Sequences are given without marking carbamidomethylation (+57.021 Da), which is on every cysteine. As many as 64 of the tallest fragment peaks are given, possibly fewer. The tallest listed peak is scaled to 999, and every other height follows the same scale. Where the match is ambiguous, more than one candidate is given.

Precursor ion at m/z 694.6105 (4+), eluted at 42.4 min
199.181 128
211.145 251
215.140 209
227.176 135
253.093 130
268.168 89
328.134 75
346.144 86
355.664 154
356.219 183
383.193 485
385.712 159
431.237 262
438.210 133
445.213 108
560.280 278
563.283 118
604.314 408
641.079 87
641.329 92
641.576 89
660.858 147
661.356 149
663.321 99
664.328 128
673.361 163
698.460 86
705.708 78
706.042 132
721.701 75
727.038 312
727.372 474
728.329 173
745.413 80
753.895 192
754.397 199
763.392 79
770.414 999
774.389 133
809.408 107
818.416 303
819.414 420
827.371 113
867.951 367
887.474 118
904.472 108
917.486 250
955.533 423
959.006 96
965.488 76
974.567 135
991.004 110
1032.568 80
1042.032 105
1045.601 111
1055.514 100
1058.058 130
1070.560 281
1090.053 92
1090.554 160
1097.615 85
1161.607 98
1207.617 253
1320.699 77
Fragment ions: int(PI) (211.145), b_2 (215.140), int(HD) (253.093), int(PIG) (268.168), int(PTM(ox)-H2O) (328.134), int(PTM(ox)) (346.144), int(PIGD) (383.193), y_7^2 (385.712), y_4 (431.237), int(HDGK) (438.210), int(PTM(ox)V) (445.213), y_5 (560.280), y_11^2 (604.314), y_23^4 (641.079), y_23^4 isotope (641.329), y_23^4 2nd isotope (641.576), y_12^2 (660.858), y_12^2 isotope (661.356), y_6 (673.361), y_19^3 (727.038), y_19^3 isotope (727.372), y_13^2 (753.895), y_13^2 isotope (754.397), y_7 (770.414), y_14-H2O^2 (809.408), y_14^2 (818.416), y_15^2 (867.951), y_16^2 (917.486), y_9 (955.533), y_17-CH4SO^2 (959.006), y_17^2 (991.004), y_19-CH4SO^2 (1058.058), y_10 (1070.560), y_19^2 (1090.053), y_19^2 isotope (1090.554), y_11 (1207.617), y_12 (1320.699)
Best candidate: LTPIGDPTM(ox)VVEWLHDGKPLEAANR
Match confidence: near certain, 99%
Modified residues: oxidation on M9
Chemical formula: C123H195N33O38S
Monoisotopic mass: 2774.4062 Da
Intensity explained: 71%
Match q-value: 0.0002
Order not fixed by the main ion series: L1-T2, P3-D6, P7-T8, G17-K18, A22-R25

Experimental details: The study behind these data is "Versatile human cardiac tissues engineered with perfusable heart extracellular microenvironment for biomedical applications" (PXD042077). Organism of origin: Sus scrofa domesticus. Decellularized porcine heart extracellular matrix (HEM) hydrogel, used as a scaffold for engineered human cardiac tissues, was profiled by bottom-up proteomics. The design tests reproducibility across production batches from one donor (A#1–A#3) and across different donor hearts (A, B, C). Experimental condition: material: decellularized heart extracellular matrix hydrogel. The peptides result from digestion with trypsin. Fragment spectra were generated by HCD and measured on Q Exactive HF.